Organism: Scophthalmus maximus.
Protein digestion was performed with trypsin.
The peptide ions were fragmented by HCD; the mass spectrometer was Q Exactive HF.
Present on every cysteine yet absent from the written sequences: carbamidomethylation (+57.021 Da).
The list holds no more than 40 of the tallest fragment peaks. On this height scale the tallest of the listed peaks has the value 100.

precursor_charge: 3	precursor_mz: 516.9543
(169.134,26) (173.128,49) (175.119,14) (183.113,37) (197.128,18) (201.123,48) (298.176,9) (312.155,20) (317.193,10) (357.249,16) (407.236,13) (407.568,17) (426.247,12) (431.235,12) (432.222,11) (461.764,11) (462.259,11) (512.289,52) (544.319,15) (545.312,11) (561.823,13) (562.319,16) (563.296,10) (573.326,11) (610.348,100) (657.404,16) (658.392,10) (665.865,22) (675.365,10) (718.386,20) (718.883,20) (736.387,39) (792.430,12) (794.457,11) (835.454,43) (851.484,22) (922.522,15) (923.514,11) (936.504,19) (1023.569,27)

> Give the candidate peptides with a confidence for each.
LSEPVTAGHLINAAR
Est. probability: 0.99

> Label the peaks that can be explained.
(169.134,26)[internal PV-CO] (173.128,49)[a2] (175.119,14)[y1] (183.113,37)[b2-H2O] (197.128,18)[internal PV] (201.123,48)[b2] (298.176,9)[internal PVT] (312.155,20)[b3-H2O] (317.193,10)[y3] (357.249,16)[?] (407.236,13)[y12+++] (407.568,17)[y12+++ 13C] (426.247,12)[y8++] (431.235,12)[y4] (432.222,11)[?] (461.764,11)[y9++] (462.259,11)[?] (512.289,52)[y10++] (544.319,15)[y5] (545.312,11)[?] (561.823,13)[y11++] (562.319,16)[?] (563.296,10)[internal PVTAGH] (573.326,11)[?] (610.348,100)[y12++] (657.404,16)[y6] (658.392,10)[?] (665.865,22)[y13-H2O++] (675.365,10)[?] (718.386,20)[y14++] (718.883,20)[y14++ 13C] (736.387,39)[?] (792.430,12)[?] (794.457,11)[y7] (835.454,43)[?] (851.484,22)[y8] (922.522,15)[y9] (923.514,11)[?] (936.504,19)[?] (1023.569,27)[y10]